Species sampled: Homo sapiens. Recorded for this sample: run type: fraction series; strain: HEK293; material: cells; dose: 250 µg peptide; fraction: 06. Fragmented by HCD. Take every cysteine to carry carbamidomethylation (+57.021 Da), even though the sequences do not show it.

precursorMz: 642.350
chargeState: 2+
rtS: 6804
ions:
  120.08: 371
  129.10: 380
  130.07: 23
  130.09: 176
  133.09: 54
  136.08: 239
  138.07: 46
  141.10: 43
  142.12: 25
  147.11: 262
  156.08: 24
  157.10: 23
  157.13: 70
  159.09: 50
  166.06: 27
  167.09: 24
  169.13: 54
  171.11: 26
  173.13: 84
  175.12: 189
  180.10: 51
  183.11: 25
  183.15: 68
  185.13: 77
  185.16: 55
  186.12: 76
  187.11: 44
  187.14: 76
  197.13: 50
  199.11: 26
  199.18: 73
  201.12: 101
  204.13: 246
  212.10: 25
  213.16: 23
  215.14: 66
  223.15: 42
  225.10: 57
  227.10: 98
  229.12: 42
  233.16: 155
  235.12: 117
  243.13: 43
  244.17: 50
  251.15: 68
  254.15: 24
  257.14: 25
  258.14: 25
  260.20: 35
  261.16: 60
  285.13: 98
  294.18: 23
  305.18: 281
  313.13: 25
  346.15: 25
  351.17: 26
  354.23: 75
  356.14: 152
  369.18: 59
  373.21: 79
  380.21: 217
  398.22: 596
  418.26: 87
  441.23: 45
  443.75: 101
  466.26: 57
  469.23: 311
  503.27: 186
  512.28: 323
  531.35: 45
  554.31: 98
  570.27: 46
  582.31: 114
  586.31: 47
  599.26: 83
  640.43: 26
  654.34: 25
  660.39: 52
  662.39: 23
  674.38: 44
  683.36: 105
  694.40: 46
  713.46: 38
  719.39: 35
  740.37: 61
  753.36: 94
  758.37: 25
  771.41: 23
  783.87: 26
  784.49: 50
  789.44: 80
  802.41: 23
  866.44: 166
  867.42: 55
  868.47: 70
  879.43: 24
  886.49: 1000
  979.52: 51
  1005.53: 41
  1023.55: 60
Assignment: LFHPEQ(+0.98)LITGK - likely; or IFHPEQ(+0.98)LITGK - long shot
Neutral mass: 1282.685 Da
Marked peaks for the leading candidate:
ion	m/z
F immonium	120.08
y1-H2O+	129.10
y1-NH3+	130.09
y1+	147.11
y2-H2O+	186.12
y2-NH3+	187.11
int IT-CO	187.14
int IT-H2O	197.13
int PE-CO	199.11
y2+	204.13
int IT	215.14
int PE	227.10
a2+	233.16
int HP	235.12
int Q(+0.98)L	243.13
int FH-CO	257.14
b2+	261.16
int FH	285.13
y3+	305.18
int PEQ(+0.98)	356.14
b3-H2O+	380.21
b3+	398.22
y4+	418.26
y8++	443.75
int PEQ(+0.98)L	469.23
y9-H2O++	503.27
y9++	512.28
y5+	531.35
int PEQ(+0.98)LI	582.31
y6+	660.39
int PEQ(+0.98)LIT	683.36
b6+	753.36
y7+	789.44
b7+	866.44
y8-H2O+	868.47
y8+	886.49
b8+	979.52
y9-H2O+	1005.53
y9+	1023.55